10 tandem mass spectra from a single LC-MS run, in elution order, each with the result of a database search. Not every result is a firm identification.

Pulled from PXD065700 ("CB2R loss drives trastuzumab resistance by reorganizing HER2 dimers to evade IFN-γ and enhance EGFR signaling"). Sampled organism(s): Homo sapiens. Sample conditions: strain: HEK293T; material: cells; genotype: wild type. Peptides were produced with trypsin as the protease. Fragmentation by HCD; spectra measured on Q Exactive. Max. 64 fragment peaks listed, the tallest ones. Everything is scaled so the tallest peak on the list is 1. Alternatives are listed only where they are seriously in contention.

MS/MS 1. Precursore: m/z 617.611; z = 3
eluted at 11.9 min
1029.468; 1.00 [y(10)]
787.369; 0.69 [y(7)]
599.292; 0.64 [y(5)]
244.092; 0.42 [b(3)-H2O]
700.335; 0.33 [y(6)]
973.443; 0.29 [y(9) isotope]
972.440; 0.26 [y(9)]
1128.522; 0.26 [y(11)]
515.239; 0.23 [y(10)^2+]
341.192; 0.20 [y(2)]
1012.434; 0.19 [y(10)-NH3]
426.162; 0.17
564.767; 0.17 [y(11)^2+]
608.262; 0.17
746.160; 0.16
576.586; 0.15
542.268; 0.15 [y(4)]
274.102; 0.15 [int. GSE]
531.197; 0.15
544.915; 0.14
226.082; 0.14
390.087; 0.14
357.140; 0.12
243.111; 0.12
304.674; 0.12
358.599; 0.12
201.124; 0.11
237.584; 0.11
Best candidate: SSSSTGSEVGGQSTGSNH[Carbamidomethyl]K
P(correct): 35%
Lower-ranked matches: another sequence or form (65%)

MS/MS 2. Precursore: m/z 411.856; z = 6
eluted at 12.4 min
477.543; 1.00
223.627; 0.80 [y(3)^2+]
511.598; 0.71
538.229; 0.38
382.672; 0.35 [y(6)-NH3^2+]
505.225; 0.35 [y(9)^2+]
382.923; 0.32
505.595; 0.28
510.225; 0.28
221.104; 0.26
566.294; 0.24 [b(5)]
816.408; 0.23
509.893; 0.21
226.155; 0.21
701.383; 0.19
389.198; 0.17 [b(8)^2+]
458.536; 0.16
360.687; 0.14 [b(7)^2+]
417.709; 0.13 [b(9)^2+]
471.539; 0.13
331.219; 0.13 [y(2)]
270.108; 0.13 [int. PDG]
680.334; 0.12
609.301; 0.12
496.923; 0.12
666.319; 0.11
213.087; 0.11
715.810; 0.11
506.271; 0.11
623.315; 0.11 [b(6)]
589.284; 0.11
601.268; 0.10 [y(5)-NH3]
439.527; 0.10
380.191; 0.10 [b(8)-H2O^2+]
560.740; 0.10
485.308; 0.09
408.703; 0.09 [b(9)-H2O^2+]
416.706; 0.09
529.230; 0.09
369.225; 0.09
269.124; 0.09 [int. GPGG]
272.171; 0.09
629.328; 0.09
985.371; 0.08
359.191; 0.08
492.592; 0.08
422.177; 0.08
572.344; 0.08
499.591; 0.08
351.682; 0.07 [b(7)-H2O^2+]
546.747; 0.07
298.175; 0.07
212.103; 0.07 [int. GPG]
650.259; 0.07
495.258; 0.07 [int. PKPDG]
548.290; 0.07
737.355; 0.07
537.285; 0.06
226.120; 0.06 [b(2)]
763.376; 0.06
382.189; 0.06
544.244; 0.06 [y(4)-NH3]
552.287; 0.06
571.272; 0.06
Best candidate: [Carbamidomethyl]-APKPDGPGGGPGGSHMGGNYGDDRR
P(correct): 30%
Lower-ranked matches: another sequence or form (70%)

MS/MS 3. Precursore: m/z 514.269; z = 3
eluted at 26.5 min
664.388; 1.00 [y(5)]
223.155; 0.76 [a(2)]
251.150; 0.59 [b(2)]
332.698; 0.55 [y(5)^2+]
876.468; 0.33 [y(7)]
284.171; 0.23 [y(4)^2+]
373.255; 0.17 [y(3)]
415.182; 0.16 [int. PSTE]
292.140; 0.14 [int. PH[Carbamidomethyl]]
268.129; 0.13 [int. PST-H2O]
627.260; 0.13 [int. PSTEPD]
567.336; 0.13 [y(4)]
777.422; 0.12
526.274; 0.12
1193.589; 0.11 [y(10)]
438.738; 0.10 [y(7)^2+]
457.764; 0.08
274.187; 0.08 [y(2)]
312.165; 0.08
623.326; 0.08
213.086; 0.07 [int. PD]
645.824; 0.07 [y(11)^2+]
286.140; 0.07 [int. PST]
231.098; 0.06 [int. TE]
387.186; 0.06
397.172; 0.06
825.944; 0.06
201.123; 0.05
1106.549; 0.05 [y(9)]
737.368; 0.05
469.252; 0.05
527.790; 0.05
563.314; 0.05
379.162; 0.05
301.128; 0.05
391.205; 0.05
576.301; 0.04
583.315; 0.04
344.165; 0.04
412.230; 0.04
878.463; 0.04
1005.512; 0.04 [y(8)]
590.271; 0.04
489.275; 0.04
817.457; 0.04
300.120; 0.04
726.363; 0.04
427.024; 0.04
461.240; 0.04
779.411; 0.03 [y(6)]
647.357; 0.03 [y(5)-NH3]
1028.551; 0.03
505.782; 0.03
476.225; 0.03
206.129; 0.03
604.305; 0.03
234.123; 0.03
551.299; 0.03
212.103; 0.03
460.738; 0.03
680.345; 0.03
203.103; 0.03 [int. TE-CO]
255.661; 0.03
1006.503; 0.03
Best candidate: HLPSTEPDPH[Carbamidomethyl]VVR
P(correct): 75%
Lower-ranked matches: another sequence or form (25%)

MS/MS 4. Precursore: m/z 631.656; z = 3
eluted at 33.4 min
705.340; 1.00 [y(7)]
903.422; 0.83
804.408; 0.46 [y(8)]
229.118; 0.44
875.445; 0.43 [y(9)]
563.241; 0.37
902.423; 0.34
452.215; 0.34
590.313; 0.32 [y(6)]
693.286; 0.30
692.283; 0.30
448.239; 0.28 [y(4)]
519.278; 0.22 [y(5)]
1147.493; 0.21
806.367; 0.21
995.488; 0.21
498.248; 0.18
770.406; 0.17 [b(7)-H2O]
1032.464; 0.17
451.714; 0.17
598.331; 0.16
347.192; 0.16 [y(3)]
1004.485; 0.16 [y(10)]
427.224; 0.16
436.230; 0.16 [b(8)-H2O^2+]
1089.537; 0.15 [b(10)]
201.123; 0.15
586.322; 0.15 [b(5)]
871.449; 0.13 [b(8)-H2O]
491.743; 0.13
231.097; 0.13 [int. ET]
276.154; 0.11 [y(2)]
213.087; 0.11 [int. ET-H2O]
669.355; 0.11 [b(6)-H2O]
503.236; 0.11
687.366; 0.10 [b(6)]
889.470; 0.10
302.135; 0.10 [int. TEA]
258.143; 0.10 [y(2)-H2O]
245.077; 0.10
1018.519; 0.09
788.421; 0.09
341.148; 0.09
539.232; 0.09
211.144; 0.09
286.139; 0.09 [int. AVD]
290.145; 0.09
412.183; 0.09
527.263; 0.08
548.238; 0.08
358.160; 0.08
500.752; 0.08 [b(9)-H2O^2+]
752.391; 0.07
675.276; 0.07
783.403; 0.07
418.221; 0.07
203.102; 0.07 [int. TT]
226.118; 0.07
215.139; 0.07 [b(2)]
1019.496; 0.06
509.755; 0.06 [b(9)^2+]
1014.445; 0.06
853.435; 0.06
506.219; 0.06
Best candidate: TLK[Carbamidomethyl]GETTTEAVDAATAEK
P(correct): 35%
Lower-ranked matches: TLKGE[Carbamidomethyl]TTTEAVDAATAEK (35%); [Carbamidomethyl]-TLKGETTTEAVDAATAEK (5%); another sequence or form (25%)

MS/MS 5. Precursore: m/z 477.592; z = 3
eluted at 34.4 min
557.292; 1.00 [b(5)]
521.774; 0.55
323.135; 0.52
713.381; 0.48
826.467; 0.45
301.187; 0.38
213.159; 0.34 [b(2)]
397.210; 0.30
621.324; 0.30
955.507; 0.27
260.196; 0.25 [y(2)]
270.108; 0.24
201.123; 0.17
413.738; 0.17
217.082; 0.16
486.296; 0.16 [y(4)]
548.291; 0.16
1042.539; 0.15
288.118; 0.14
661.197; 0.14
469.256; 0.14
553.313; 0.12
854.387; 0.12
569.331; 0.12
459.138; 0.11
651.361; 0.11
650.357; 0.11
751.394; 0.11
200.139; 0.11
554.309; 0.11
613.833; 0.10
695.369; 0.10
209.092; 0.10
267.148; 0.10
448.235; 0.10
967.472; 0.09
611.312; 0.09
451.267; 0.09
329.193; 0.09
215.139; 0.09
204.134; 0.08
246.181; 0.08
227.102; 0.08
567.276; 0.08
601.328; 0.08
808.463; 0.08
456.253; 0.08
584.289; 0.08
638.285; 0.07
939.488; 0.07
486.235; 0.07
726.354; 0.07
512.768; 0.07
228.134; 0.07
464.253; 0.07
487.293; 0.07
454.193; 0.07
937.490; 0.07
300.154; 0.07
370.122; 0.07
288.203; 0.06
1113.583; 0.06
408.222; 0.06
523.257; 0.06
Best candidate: VIASE[Carbamidomethyl]LGSMPELK
P(correct): 20%
Lower-ranked matches: [Carbamidomethyl]-VIASELGSMPELK (15%); another sequence or form (65%)

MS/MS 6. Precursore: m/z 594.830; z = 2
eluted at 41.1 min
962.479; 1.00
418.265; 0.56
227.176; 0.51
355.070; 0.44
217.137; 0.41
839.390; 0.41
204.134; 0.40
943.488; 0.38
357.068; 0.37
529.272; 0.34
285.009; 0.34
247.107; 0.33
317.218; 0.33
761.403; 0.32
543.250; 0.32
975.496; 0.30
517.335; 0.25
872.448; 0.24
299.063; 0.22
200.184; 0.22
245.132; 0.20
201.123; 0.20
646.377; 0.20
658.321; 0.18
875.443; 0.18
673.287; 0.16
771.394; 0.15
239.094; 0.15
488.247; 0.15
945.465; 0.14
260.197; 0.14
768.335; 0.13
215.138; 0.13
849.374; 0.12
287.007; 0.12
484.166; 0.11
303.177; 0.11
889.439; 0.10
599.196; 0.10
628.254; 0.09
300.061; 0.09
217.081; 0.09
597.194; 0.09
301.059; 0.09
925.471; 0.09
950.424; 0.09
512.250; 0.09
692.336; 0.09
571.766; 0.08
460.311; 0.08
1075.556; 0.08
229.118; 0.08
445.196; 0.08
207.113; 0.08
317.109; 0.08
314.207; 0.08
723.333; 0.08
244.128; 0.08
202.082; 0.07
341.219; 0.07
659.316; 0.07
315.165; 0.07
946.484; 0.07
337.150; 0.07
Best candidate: unknown

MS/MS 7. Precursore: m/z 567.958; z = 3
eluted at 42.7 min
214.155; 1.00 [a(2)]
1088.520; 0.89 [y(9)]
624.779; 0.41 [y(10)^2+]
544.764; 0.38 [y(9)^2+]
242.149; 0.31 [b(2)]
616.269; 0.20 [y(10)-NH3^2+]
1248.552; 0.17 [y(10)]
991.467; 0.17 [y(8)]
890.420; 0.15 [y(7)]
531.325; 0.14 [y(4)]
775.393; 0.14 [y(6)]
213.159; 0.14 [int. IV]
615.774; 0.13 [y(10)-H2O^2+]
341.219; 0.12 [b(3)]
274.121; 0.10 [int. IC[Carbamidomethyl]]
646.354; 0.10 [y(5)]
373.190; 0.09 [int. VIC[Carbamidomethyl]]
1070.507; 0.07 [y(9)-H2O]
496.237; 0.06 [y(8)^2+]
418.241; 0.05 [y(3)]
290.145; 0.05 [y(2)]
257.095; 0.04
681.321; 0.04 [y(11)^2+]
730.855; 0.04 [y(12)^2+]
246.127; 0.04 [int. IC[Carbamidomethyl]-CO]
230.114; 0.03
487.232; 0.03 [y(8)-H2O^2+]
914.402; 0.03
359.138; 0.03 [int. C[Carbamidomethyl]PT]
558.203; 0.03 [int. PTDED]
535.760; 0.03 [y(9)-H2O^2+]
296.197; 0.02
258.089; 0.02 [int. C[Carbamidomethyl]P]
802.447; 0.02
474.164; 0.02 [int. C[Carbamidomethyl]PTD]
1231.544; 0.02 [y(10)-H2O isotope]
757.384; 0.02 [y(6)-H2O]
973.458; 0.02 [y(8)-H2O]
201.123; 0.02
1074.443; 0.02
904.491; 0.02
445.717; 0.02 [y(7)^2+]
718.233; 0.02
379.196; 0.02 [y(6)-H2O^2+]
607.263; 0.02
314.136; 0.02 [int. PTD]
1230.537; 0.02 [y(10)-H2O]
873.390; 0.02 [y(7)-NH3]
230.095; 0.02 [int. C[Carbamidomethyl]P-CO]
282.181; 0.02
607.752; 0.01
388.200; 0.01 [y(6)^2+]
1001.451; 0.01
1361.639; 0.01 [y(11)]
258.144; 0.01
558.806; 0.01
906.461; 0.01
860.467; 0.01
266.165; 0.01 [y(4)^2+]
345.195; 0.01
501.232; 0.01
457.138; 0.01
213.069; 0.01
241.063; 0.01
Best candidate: [Carbamidomethyl]-AIVIC[Carbamidomethyl]PTDEDLKDR
P(correct): 70%
Lower-ranked matches: another sequence or form (30%)

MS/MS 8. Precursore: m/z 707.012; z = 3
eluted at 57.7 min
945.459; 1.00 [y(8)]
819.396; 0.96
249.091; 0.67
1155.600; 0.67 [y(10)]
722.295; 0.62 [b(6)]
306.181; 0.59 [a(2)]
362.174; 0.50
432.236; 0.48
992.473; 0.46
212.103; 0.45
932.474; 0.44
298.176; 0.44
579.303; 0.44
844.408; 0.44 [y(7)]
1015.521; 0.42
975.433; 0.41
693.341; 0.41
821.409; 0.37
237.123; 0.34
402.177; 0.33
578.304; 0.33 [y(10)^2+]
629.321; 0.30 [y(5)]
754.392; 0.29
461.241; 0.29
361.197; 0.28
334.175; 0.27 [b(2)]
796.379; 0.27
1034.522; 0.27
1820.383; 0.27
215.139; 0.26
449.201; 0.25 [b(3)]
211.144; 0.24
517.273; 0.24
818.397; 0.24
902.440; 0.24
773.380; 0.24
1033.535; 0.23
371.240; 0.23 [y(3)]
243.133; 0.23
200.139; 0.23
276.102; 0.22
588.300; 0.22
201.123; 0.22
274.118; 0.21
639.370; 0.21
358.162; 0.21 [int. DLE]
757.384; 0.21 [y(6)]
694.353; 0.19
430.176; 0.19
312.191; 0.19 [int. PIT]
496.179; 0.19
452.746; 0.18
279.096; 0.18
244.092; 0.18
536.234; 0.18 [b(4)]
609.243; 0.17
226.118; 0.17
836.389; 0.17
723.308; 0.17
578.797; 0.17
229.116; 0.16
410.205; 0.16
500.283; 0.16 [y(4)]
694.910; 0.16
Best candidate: [Carbamidomethyl]-YIDSADLEPITSQEEPVR
P(correct): 75%
Lower-ranked matches: another sequence or form (25%)

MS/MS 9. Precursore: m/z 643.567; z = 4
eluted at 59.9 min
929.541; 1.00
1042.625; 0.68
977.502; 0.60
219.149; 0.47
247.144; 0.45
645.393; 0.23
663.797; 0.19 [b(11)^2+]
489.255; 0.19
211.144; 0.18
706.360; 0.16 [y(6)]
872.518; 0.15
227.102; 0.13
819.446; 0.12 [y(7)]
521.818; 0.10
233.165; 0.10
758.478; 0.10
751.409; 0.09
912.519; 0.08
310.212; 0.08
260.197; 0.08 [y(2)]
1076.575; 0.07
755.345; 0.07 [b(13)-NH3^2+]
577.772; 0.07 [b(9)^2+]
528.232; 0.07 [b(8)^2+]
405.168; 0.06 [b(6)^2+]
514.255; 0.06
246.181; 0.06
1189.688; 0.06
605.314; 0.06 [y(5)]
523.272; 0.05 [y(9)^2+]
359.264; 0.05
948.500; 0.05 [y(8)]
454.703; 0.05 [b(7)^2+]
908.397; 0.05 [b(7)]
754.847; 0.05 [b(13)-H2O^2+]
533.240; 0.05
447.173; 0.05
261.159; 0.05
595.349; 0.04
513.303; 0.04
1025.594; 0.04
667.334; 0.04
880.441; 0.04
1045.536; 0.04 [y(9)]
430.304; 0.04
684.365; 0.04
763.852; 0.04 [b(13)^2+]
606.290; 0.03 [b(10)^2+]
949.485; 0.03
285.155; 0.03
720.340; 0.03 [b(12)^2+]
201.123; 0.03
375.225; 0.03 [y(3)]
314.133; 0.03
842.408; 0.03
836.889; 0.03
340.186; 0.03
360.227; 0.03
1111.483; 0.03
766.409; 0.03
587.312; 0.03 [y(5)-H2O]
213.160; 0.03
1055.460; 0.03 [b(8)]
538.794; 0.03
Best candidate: SQDHFH[Carbamidomethyl]VFVGDLSPEITTEDIK
P(correct): 25%
Lower-ranked matches: SQDH[Carbamidomethyl]FHVFVGDLSPEITTEDIK (25%); [Carbamidomethyl]-SQDHFHVFVGDLSPEITTEDIK (15%); SQD[Carbamidomethyl]HFHVFVGDLSPEITTEDIK (10%); another sequence or form (25%)

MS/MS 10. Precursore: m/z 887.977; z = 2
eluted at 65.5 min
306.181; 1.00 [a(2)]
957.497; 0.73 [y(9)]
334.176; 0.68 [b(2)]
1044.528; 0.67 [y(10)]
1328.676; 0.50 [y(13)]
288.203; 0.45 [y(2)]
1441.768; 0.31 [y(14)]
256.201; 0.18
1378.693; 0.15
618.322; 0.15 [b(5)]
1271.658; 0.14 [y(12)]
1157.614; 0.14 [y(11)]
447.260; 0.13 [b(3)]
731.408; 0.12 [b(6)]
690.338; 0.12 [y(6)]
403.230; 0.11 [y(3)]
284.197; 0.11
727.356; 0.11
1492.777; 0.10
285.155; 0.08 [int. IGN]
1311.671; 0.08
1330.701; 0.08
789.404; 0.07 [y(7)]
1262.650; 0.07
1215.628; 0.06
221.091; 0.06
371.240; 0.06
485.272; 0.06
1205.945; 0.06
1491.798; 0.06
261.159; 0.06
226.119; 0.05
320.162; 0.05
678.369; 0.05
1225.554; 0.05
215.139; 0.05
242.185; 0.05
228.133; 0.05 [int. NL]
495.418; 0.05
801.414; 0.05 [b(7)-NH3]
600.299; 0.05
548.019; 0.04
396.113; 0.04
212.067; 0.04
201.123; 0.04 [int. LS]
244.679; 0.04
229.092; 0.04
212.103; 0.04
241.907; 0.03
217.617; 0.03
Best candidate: [Carbamidomethyl]-LYIGNLSPAVTADDLR
P(correct): 70%
Lower-ranked matches: another sequence or form (30%)